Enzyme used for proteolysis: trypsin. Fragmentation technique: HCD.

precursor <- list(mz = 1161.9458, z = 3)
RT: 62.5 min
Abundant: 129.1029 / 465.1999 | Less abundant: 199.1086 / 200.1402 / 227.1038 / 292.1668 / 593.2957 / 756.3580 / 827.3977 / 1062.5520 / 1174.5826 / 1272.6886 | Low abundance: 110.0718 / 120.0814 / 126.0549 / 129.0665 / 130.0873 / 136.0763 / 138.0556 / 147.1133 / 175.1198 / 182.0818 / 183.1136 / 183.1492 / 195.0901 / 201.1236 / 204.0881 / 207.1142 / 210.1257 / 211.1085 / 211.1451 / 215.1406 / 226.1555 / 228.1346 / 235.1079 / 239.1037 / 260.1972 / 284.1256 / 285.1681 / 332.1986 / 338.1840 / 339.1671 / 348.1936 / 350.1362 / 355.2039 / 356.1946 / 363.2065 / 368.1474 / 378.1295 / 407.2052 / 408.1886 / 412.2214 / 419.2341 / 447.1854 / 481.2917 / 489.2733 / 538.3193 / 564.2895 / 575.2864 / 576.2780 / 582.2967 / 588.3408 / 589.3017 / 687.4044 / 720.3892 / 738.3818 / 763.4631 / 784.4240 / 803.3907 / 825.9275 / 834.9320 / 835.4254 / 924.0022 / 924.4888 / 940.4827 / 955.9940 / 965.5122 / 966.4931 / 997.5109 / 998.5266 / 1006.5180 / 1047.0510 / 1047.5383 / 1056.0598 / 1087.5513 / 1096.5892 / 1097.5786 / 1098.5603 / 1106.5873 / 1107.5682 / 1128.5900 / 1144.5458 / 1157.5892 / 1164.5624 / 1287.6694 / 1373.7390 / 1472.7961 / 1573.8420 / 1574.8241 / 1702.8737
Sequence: RQPVGPKPGFM[Oxidation]VEGATLETVTPIPYDVVNDLK [0.99]
Modified residues: oxidation on M11; Formula: C157H251N39O48S; Error: +1.0 ppm; Explained intensity: 31%; Cleavages seen: 19 of 31; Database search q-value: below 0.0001; Precursor neutral mass: 3482.816 Da; Residues the ladder does not order: R1-Q2, P3-V4, P6-K7, P8-V12, G14-T16, P22-I23, Y25-D26, N29-D30
Explained peaks:
m/z 120.0814: imm. F
m/z 129.1029: y1-H2O+
m/z 130.0873: y1-NH3+
m/z 136.0763: imm. Y
m/z 147.1133: y1+
m/z 260.1972: y2+
m/z 285.1681: b2+
m/z 481.2917: b4+
m/z 489.2733: y4+
m/z 538.3193: b5+
m/z 588.3408: y5+
m/z 687.4044: y6+
m/z 720.3892: b13++
m/z 763.4631: b7+
m/z 784.4240: y7-H2O+
m/z 825.9275: b16-H2O++
m/z 834.9320: b16++
m/z 955.9940: b18++
m/z 965.5122: y8+
m/z 997.5109: b19-H2O++
m/z 1006.5180: b19++
m/z 1047.0510: b20-H2O++
m/z 1047.5383: b20-NH3++
m/z 1056.0598: b20++
m/z 1062.5520: y9+
m/z 1087.5513: y20++
m/z 1097.5786: b21-H2O++
m/z 1106.5873: b21++
m/z 1128.5900: y21-NH3++
m/z 1272.6886: y11+
m/z 1373.7390: y12+
m/z 1472.7961: y13+
m/z 1573.8420: y14+
m/z 1702.8737: y15+